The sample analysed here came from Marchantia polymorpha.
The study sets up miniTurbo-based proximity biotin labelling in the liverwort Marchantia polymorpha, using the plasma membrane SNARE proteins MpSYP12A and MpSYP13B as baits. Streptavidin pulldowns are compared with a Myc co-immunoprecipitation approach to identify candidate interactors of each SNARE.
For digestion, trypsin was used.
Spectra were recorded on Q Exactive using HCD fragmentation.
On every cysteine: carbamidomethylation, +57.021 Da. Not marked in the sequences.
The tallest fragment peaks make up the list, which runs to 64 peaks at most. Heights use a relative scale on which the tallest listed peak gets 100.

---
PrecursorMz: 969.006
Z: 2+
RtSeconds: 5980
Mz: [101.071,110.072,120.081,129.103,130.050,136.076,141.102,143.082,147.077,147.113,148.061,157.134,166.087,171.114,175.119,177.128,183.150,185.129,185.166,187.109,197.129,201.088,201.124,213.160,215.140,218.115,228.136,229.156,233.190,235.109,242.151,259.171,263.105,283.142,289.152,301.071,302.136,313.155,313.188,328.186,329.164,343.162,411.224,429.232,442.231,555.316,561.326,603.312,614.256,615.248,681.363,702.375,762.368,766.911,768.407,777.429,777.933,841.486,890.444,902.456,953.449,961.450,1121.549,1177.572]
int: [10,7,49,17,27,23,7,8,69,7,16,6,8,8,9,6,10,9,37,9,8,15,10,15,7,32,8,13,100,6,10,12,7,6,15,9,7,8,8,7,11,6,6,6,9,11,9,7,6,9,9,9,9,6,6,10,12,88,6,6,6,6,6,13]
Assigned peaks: 147.077 -> y1 +Q, 218.115 -> y2 +A, 289.152 -> y3 +A, 171.114 -> b2 +VA, 242.151 -> b3 +A, 313.188 -> b4 +A, 442.231 -> b5 +E, 555.316 -> b6 +I, 130.050 -> y1-NH3, 201.088 -> y2-NH3, 302.136 -> int SDV, 328.186 -> int DVI, 343.162 -> int AAAE, 101.071 -> imm Q, 120.081 -> imm F, 136.076 -> imm Y
Possible identities:
1. VAAAEIFAQYGLSDVIAAQ (prob. 0.99)
Modified residues: none | Molecular formula: C88H137N21O28 | Calculated monoisotopic mass: 1935.9942 Da | Share of listed intensity explained: 33% | From protein: 6-phosphogluconate dehydrogenase, decarboxylating (Mp_6g16320, A0AAF6BSN3) | Residues: 303-321 | Organism: Marchantia polymorpha | Stretches of unproven order: V1-A2, F7-I16